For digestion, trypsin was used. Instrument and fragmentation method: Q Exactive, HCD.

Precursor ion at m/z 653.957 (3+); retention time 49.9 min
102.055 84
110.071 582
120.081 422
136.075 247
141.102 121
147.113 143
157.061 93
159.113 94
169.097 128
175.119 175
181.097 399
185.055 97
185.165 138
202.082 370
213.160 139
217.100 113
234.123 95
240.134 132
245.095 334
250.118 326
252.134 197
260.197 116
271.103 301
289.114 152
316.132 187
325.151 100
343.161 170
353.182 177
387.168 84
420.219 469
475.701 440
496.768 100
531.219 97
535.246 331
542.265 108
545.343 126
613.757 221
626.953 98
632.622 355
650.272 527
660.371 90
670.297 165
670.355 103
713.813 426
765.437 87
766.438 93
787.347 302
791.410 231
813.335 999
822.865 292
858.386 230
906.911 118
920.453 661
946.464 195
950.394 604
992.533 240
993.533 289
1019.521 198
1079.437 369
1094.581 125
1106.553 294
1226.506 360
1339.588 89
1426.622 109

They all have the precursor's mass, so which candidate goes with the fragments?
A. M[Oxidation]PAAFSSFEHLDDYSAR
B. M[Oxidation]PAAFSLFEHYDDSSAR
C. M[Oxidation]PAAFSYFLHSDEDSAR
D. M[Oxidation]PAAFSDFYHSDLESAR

Candidate B: M[Oxidation]PAAFSLFEHYDDSSAR.

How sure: 99%
Annotated peaks: [(102.055, "E immonium"), (110.071, "H immonium"), (120.081, "F immonium"), (136.075, "Y immonium"), (141.102, "PA-CO internal"), (169.097, "PA internal"), (175.119, "y_1"), (181.097, "b_2-CH4SO"), (217.100, "a_2"), (240.134, "PAA internal"), (245.095, "b_2"), (252.134, "b_3-CH4SO"), (316.132, "b_3"), (387.168, "b_4"), (420.219, "y_4"), (475.701, "y_8 2+"), (531.219, "y_9-H2O 2+"), (535.246, "y_5"), (613.757, "y_10 2+"), (632.622, "parent-CH4SO 3+"), (650.272, "y_6"), (670.297, "y_11 2+"), (670.355, "b_7-CH4SO"), (713.813, "y_12 2+"), (787.347, "y_13 2+"), (813.335, "y_7"), (822.865, "y_14 2+"), (858.386, "y_15 2+"), (906.911, "y_16 2+"), (946.464, "b_9-CH4SO"), (950.394, "y_8"), (1079.437, "y_9"), (1226.506, "y_10"), (1339.588, "y_11"), (1426.622, "y_12")]